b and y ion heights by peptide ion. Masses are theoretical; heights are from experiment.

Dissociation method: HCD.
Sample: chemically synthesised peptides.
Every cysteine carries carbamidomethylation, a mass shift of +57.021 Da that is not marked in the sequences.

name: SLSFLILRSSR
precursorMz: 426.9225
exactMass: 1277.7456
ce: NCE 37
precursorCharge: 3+
masses: [175.119, 201.123, 309.688, 349.183, 366.230, 422.772, 496.306, 539.822, 596.364, 618.368, 731.452, 844.536]
heights: [210, 160, 50, 130, 100, 200, 220, 999, 30, 40, 50, 10]
ion: ["y1", "b2", "y5^2", "y3", "y6^2", "y7^2", "y8^2", "y9^2", "y10^2", "y5", "y6", "y7"]

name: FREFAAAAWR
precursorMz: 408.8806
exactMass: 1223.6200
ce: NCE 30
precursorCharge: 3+
masses: [175.119, 216.621, 217.113, 252.140, 287.658, 290.648, 304.177, 326.166, 361.198, 397.203, 432.235, 503.272, 539.283, 574.310, 580.288, 645.347, 651.325, 722.362, 793.399]
heights: [300, 40, 10, 40, 10, 10, 60, 50, 480, 20, 939, 999, 10, 579, 400, 60, 619, 370, 70]
ion: ["y1", "y3^2", "b3^2", "y4^2", "y5^2", "b4^2", "b2", "b5^2", "y2", "b7^2", "y3", "y4", "y9^2", "y5", "b4", "y6", "b5", "b6", "b7"]

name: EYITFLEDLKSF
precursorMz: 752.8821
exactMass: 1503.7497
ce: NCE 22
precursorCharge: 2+
masses: [166.086, 253.118, 293.113, 381.213, 406.197, 494.297, 507.245, 550.287, 606.829, 609.324, 654.313, 670.343, 738.367, 767.397, 851.451, 896.440, 998.519, 1011.467, 1099.567, 1124.551, 1212.651, 1252.646, 1339.678]
heights: [250, 679, 689, 360, 310, 130, 220, 70, 100, 270, 110, 100, 589, 240, 669, 110, 649, 120, 999, 250, 370, 220, 100]
ion: ["y1", "y2", "b2", "y3", "b3", "y4", "b4", "y9^2", "y10^2", "y5", "b5", "b11^2", "y6", "b6", "y7", "b7", "y8", "b8", "y9", "b9", "y10", "b10", "b11"]

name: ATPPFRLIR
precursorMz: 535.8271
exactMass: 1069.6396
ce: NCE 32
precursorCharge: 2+
masses: [173.092, 175.119, 288.203, 401.287, 449.785, 500.309, 670.367, 783.451, 801.509, 896.535, 898.562]
heights: [90, 280, 10, 10, 999, 60, 10, 20, 70, 100, 90]
ion: ["b2", "y1", "y2", "y3", "y7^2", "y8^2", "b6", "b7", "y6", "b8", "y7"]

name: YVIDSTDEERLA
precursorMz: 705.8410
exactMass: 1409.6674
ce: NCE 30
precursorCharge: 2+
masses: [203.139, 263.139, 359.240, 376.223, 460.720, 488.283, 491.250, 578.282, 604.775, 617.325, 661.317, 732.352, 833.400, 920.432, 1035.459, 1208.543]
heights: [20, 80, 90, 90, 10, 110, 70, 10, 20, 160, 10, 200, 210, 519, 999, 10]
ion: ["y2", "b2", "y3", "b3", "y8^2", "y4", "b4", "b5", "b10^2", "y5", "b11^2", "y6", "y7", "y8", "y9", "b10"]

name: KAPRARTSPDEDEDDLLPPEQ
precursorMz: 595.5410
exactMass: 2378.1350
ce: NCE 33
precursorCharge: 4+
masses: [147.076, 276.119, 373.172, 442.225, 470.225, 485.239, 523.581, 540.799, 561.924, 583.309, 599.618, 605.320, 662.834, 727.355, 784.869, 842.382, 898.924, 955.466]
heights: [290, 20, 190, 30, 919, 20, 40, 120, 100, 50, 10, 40, 190, 70, 120, 999, 390, 150]
ion: ["y1", "y2", "y3", "b12^3", "y4", "b13^3", "b14^3", "b10^2", "b15^3", "y5", "b16^3", "b11^2", "b12^2", "b13^2", "b14^2", "b15^2", "b16^2", "b17^2"]

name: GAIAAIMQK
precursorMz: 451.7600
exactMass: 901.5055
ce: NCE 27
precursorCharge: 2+
masses: [129.066, 147.113, 242.150, 275.171, 313.187, 384.224, 387.731, 406.212, 497.308, 519.296, 590.333, 628.349, 661.370, 774.454]
heights: [50, 50, 240, 70, 80, 60, 130, 150, 20, 170, 569, 10, 999, 150]
ion: ["b2", "y1", "b3", "y2", "b4", "b5", "y7^2", "y3", "b6", "y4", "y5", "b7", "y6", "y7"]

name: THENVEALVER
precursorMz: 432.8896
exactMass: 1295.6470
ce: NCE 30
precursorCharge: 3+
masses: [175.119, 202.119, 239.114, 258.661, 291.138, 304.162, 355.659, 368.156, 403.230, 482.199, 516.314, 581.268, 587.351, 710.310, 716.394, 781.348, 894.432]
heights: [380, 40, 300, 40, 10, 340, 10, 190, 859, 629, 589, 569, 999, 230, 190, 180, 10]
ion: ["y1", "y3^2", "b2", "y4^2", "b5^2", "y2", "b6^2", "b3", "y3", "b4", "y4", "b5", "y5", "b6", "y6", "b7", "b8"]

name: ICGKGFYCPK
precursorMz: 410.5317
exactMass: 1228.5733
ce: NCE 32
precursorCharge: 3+
masses: [147.113, 244.166, 274.122, 357.668, 404.196, 450.226, 478.737, 558.752, 567.260, 714.328, 771.349, 899.444, 956.466]
heights: [170, 999, 40, 10, 300, 130, 110, 689, 230, 180, 819, 100, 70]
ion: ["y1", "y2", "b2", "y5^2", "y3", "y7^2", "y8^2", "y9^2", "y4", "y5", "y6", "y7", "y8"]

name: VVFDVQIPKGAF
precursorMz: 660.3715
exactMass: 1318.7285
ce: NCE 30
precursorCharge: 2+
masses: [166.086, 199.144, 237.123, 294.145, 346.213, 380.721, 422.240, 430.255, 461.239, 519.293, 542.313, 560.308, 561.303, 577.832, 632.377, 688.366, 760.435, 801.451, 859.504, 898.503, 974.531, 1026.598, 1083.620, 1121.599, 1154.657]
heights: [939, 450, 260, 10, 30, 10, 70, 30, 230, 999, 10, 50, 30, 130, 230, 40, 130, 30, 90, 20, 110, 30, 30, 190, 10]
ion: ["y1", "b2", "y2", "y3", "b3", "y7^2", "y4", "y8^2", "b4", "y5", "b10^2", "b5", "y10^2", "b11^2", "y6", "b6", "y7", "b7", "y8", "b8", "y9", "b9", "b10", "y10", "b11"]